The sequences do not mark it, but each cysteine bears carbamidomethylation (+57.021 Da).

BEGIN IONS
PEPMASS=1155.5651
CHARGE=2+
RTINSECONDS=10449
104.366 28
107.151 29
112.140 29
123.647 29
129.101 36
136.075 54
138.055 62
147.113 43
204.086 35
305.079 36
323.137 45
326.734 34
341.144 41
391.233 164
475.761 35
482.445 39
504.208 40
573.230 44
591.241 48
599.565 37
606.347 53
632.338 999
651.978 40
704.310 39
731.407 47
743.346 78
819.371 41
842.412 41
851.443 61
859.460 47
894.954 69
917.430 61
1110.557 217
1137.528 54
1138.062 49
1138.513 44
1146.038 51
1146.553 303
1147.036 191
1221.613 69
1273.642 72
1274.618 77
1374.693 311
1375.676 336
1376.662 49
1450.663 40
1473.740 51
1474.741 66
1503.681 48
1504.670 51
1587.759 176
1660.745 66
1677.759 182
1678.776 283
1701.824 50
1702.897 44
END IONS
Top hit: EAGTYSLNVTYGGHQVPGSPFK selected as M+1 - 90%
Mods: none | Intensity explained: 61% | Source protein: Filamin-A (FLNA, P21333) | Organism: Homo sapiens | Order taken from the database: E1-N8, G12-H14, P17-S19, P20-F21
Fragment matches: [(147.113, "y1"), (391.233, "y3"), (632.338, "y6"), (731.407, "y7"), (859.460, "y8"), (1110.557, "y11"), (1273.642, "y12"), (1374.693, "y13"), (1473.740, "y14"), (1450.663, "b14"), (1677.759, "b16"), (129.101, "y1-H2O"), (842.412, "y16-NH3++"), (341.144, "b4-H2O"), (504.208, "b5-H2O"), (591.241, "b6-H2O"), (917.430, "b9-H2O"), (1660.745, "b16-NH3"), (1146.038, "prec-H2O++"), (1146.553, "prec-NH3++"), (136.075, "imm(Y)"), (1474.741, "y14 iso1"), (1678.776, "b16 iso1")]

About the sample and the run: Source species: Homo sapiens. Sample details: fraction: 09. The fragments were produced by HCD.